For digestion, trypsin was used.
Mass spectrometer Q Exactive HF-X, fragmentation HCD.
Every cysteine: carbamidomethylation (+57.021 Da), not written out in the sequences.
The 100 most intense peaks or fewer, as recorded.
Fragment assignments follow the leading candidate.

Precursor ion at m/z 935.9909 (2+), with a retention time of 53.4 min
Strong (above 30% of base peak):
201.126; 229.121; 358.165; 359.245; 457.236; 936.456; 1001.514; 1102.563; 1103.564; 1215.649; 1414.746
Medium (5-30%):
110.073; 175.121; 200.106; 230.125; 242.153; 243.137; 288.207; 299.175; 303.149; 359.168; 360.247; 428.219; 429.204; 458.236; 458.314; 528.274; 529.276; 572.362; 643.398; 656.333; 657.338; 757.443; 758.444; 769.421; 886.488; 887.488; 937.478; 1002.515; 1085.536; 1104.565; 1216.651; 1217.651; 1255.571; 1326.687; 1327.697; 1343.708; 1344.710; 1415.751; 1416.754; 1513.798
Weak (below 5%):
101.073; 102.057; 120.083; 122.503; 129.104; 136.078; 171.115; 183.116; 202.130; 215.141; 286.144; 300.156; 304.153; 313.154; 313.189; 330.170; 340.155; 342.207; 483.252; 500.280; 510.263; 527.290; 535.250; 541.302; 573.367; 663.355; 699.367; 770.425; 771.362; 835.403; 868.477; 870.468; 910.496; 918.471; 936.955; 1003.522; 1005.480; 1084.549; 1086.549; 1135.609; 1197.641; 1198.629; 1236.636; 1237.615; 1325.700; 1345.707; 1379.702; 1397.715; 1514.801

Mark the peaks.
Q immonium 101.073; E immonium 102.057; int. VA 171.115; y(1) 175.121; int. AQ 200.106; a(2) 201.126; a(2) iso1 202.130; int. LT 215.141; b(2) 229.121; b(2) iso1 230.125; int. QL 242.153; int. LE 243.137; y(2) 288.207; int. VAQ 299.175; int. AQL 313.189; a(3) 330.170; b(3)-H2O 340.155; int. LEV 342.207; b(3) 358.165; b(3) iso1 359.168; y(3) 359.245; y(3) iso1 360.247; int. EVAQ 428.219; b(4) 457.236; b(4) iso1 458.236; y(4) 458.314; a(5) 500.280; b(5)-H2O 510.263; b(5) 528.274; b(5) iso1 529.276; y(5) 572.362; y(5) iso1 573.367; y(6) 643.398; b(6) 656.333; b(6) iso1 657.338; y(12)-H2O(2+) 663.355; y(13)-NH3(2+) 699.367; y(7) 757.443; y(7) iso1 758.444; b(7) 769.421; b(7) iso1 770.425; y(8)-H2O 868.477; b(8) 870.468; y(8) 886.488; y(8) iso1 887.488; y(9) 1001.514; y(9) iso1 1002.515; y(9) iso2 1003.522; y(10)-H2O 1084.549; y(10)-NH3 1085.536; y(10)-NH3 iso1 1086.549; y(10) 1102.563; y(10) iso1 1103.564; y(10) iso2 1104.565; y(11)-H2O 1197.641; y(11)-NH3 1198.629; y(11) 1215.649; y(11) iso1 1216.651; y(11) iso2 1217.651; y(12)-H2O 1325.700; y(12)-NH3 1326.687; y(12)-NH3 iso1 1327.697; y(12) 1343.708; y(12) iso1 1344.710; y(12) iso2 1345.707; y(13)-NH3 1397.715; y(13) 1414.746; y(13) iso1 1415.751; y(13) iso2 1416.754

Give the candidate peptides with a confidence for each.
* DLEVAQLTDENANVALR, very high